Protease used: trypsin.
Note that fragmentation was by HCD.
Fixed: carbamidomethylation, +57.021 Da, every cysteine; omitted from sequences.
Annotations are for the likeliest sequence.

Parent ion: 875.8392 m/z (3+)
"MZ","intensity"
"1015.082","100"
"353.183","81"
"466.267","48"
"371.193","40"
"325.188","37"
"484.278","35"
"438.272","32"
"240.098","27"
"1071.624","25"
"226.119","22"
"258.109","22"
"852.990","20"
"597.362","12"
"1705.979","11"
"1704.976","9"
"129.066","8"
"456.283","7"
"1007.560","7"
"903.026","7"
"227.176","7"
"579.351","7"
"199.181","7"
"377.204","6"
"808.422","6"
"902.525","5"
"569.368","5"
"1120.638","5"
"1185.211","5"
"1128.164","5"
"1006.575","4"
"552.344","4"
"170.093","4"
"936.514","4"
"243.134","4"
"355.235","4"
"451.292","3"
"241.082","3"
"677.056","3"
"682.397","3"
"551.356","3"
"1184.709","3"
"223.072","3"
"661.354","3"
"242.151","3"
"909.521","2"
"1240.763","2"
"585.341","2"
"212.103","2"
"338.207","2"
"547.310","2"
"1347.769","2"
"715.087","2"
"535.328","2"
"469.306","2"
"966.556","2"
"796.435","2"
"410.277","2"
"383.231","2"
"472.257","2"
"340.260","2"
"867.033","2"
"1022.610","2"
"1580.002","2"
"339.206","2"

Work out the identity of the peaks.
1015.082 -> y(18) 2+; 353.183 -> b(3)-H2O; 466.267 -> b(4)-H2O; 371.193 -> b(3); 325.188 -> internal PQV; 484.278 -> b(4); 438.272 -> internal IPQV; 240.098 -> b(2)-H2O; 1071.624 -> y(19) 2+; 226.119 -> internal PQ; 258.109 -> b(2); 852.990 -> y(15) 2+; 597.362 -> b(5); 1705.979 -> y(15) isotope; 1704.976 -> y(15); 456.283 -> a(4); 1007.560 -> y(9); 903.026 -> y(16) 2+ isotope; 227.176 -> internal LI; 579.351 -> b(5)-H2O; 199.181 -> internal LI-CO; 377.204 -> y(3); 808.422 -> y(7); 902.525 -> y(16) 2+; 569.368 -> a(5); 1120.638 -> y(10); 1185.211 -> y(21) 2+ isotope; 1128.164 -> y(20) 2+; 1006.575 -> y(18)-NH3 2+; 936.514 -> y(8); 355.235 -> internal QLI; 241.082 -> b(2)-NH3; 682.397 -> internal PQVPLF; 1184.709 -> y(21) 2+; 661.354 -> y(6); 242.151 -> internal QL; 585.341 -> internal PLFNI; 547.310 -> y(5); 1347.769 -> y(12); 535.328 -> internal PQVPL; 966.556 -> y(17) 2+; 472.257 -> internal PLFN; 340.260 -> internal LII; 339.206 -> internal IPQ

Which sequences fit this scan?
EQLIIPQVPLFNILAKFNGITEK
ID confidence: very strong, 99%